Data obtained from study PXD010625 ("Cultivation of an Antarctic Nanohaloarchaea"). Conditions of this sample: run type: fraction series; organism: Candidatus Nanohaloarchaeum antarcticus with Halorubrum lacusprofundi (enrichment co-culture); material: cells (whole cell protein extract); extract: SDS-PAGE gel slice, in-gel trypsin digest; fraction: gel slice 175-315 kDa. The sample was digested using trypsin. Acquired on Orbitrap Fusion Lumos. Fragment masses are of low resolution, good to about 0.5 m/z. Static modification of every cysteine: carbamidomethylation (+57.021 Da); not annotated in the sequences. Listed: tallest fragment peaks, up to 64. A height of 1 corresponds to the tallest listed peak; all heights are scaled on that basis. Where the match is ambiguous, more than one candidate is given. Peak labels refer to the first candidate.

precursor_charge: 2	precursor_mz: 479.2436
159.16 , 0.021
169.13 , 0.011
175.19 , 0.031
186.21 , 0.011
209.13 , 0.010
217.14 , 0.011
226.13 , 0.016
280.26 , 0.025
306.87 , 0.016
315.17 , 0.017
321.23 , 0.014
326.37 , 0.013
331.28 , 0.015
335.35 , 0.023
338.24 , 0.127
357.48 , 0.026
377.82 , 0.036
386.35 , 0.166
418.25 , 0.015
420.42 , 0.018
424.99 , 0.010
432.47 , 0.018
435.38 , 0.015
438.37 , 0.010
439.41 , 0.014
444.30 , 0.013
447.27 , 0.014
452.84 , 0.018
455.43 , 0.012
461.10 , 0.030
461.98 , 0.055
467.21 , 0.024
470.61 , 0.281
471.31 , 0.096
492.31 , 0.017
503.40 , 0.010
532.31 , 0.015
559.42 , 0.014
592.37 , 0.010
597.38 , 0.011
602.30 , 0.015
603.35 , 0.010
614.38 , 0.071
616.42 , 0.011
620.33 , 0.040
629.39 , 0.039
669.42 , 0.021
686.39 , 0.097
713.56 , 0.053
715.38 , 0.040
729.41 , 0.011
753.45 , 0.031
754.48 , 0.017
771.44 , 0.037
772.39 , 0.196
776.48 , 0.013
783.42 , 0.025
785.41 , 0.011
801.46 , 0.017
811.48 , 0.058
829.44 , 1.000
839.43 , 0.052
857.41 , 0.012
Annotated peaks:
175.19 y1
338.24 y2
377.82 y6-H2O²⁺
467.21 y3
470.61 parent-H2O²⁺
614.38 y4
620.33 b6
715.38 y5
772.39 y6
783.42 b7
811.48 y7-H2O
829.44 y7
Call: KGGTFEYR [very strong, 99%]
Molecular formula: C43H64N12O13
Error: +1.1 ppm
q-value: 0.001
Observed mass: 956.473 Da
Order not fixed by the main ion series: none